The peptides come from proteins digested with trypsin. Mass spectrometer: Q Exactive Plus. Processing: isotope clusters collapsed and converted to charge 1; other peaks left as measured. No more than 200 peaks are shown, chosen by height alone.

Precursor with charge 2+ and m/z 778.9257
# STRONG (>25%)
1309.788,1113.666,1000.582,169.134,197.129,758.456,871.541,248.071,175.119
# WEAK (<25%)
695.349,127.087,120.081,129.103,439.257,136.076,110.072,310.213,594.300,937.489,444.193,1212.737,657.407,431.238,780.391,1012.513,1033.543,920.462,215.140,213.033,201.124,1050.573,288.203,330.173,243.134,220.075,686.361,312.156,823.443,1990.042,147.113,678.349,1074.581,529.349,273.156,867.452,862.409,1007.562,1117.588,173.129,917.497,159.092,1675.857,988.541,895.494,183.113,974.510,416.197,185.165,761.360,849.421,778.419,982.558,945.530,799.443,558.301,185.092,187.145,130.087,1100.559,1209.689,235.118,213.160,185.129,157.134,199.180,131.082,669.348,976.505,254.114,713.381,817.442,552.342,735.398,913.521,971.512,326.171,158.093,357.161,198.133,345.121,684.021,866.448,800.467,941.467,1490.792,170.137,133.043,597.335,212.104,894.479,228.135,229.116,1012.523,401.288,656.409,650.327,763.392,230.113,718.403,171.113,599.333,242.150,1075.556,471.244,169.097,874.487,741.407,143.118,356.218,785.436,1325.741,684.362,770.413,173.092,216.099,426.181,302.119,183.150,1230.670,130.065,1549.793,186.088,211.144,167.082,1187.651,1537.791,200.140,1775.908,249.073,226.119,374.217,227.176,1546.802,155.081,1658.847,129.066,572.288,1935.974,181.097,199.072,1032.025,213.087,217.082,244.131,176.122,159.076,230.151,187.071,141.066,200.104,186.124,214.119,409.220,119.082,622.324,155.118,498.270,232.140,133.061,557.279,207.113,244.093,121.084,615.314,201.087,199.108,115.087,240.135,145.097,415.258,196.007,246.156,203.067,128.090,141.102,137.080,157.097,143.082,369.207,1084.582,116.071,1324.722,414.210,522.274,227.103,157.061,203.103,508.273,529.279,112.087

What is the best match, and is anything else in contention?
SC(+57.02)PVIELTQQLIR - 0.99

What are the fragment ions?
y1 +R	175.119
y2 +I	288.203
y3 +L	401.288
y4 +Q	529.349
y5 +Q	657.407
y6 +T	758.456
y7 +L	871.541
y8 +E	1000.582
y9 +I	1113.666
y10 +V	1212.737
y11 +P	1309.788
b2 +SC(+57.02)	248.071
b3 +P	345.121
b4 +V	444.193
b5 +I	557.279
y1-NH3	158.093
b4-H2O	426.181
a2	220.075
a4	416.197
a5	529.279
p-NH3++	770.413
PV-CO internal	169.134
VI-CO internal	185.165
LT-CO internal	187.145
PV internal	197.129
LI-CO internal	199.180
TQ-H2O internal	212.104
VI internal	213.160
LT internal	215.140
LI internal	227.176
TQ internal	230.113
QL internal	242.150
IE internal	243.134
PVI internal	310.213
IEL internal	356.218
C(+57.02)PV internal	357.161
PVIE internal	439.257
PVIEL internal	552.342
immonium R-NH3	112.087
immonium C(cam)	133.043
PV-CO internal isotope	170.137
y1 isotope	176.122
PV internal isotope	198.133
b2 isotope	249.073

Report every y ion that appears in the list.
y1, y2, y3, y4, y5, y6, y7, y8, y9, y10 and y11.

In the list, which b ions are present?
b2, b3, b4 and b5.

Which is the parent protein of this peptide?
Succinyl-diaminopimelate desuccinylase (dapE, A0A377LUS5), residues 2 to 14.